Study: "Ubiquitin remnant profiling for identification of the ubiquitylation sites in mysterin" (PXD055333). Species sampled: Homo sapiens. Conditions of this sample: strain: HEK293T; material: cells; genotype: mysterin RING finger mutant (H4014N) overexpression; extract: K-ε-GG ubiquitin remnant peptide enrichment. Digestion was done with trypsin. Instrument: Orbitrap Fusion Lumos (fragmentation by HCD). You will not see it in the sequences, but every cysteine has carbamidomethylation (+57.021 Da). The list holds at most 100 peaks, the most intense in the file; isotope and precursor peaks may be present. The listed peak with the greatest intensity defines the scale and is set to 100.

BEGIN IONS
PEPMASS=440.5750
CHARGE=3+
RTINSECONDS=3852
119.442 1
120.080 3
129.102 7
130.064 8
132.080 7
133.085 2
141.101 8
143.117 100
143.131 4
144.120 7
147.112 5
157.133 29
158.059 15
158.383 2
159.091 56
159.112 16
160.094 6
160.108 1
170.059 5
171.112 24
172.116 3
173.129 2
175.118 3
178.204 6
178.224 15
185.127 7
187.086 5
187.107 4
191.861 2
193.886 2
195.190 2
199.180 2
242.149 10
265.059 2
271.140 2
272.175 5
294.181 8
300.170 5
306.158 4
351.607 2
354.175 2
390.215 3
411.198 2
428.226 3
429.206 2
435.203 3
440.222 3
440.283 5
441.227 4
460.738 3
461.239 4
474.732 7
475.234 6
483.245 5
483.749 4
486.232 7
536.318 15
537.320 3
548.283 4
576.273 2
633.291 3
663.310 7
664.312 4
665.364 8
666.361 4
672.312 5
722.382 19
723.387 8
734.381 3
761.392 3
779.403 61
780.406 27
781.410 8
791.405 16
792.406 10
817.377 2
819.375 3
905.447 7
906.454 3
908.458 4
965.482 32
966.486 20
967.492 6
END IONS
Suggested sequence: GIALWGGEK[+114.0429]FK
Assignment confidence: confident, 99%
Could also be: none
Mods: a diglycine remnant of ubiquitin on K9 | Elemental formula: C62H94N16O16 | Calculated mass: 1318.7034 Da | Explained intensity: 71% | Backbone bonds with an ion: 9 of 10 | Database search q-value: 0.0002 | Taxon: Homo sapiens
Identified fragments:
ion	m/z
immonium F	120.08
y1-H2O	129.10
a2	143.12
a2+i	144.12
y1	147.11
internal-IA-CO	157.13
immonium W	159.09
immonium W+i	160.09
b2	171.11
b2+i	172.12
internal-IA	185.13
b3	242.15
internal-LW-CO	272.18
y2	294.18
internal-LW	300.17
internal-K[+114.0429]F	390.22
internal-GEK[+114.0429]-H2O	411.20
internal-ALWG	428.23
internal-GEK[+114.0429]	429.21
y7-NH3²⁺	474.73
y7-NH3²⁺+i	475.23
y7²⁺	483.25
y7²⁺+i	483.75
internal-GGEK[+114.0429]	486.23
y3	536.32
y3+i	537.32
internal-GEK[+114.0429]F	576.27
y4	665.36
y4+i	666.36
y5	722.38
y5+i	723.39
y6-H2O	761.39
y6	779.40
y6+i	780.41
y6+2i	781.41
y7	965.48
y7+i	966.49
y7+2i	967.49